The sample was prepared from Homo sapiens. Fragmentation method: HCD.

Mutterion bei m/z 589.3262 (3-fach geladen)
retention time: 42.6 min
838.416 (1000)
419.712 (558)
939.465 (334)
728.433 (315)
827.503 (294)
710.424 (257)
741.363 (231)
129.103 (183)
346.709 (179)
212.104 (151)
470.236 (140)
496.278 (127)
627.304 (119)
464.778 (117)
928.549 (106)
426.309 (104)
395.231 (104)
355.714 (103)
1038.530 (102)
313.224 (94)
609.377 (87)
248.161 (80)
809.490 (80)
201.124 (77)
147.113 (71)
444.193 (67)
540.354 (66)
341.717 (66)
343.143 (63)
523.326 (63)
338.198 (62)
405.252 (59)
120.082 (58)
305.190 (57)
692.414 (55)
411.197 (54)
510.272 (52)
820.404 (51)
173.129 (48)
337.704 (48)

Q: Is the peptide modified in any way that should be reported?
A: None to report.

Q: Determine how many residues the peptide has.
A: The peptide is 16 residues long.

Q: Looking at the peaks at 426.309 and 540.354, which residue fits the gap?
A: Spacing 114.045 -> asparagine (N), residue mass 114.043.

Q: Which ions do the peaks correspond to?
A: immonium F at 120.082, y1-H2O at 129.103, y1 at 147.113, TV-CO internal at 173.129, TV internal at 201.124, PN internal at 212.104, y2 at 248.161, b6-H2O²⁺ at 305.190, b3 at 313.224, PNM internal at 343.143, b7-H2O²⁺ at 355.714, y3 at 395.231, b8-H2O²⁺ at 405.252, y7-NH3²⁺ at 411.197, y7²⁺ at 419.712, b4 at 426.309, TPNM internal at 444.193, b9²⁺ at 464.778, y8²⁺ at 470.236, y4 at 496.278, b5-NH3 at 523.326, b5 at 540.354, b6-H2O at 609.377, b7-H2O at 710.424, b7 at 728.433, y6 at 741.363, b8-H2O at 809.490, y7-H2O at 820.404, b8 at 827.503, y7 at 838.416, b9 at 928.549, y8 at 939.465, y9 at 1038.530

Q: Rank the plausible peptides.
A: KAIINSTVTPNMTFTK (99%)

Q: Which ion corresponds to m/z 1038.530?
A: It is y9 at m/z 1038.530: the last 9 residues (VTPNMTFTK), charge 1+.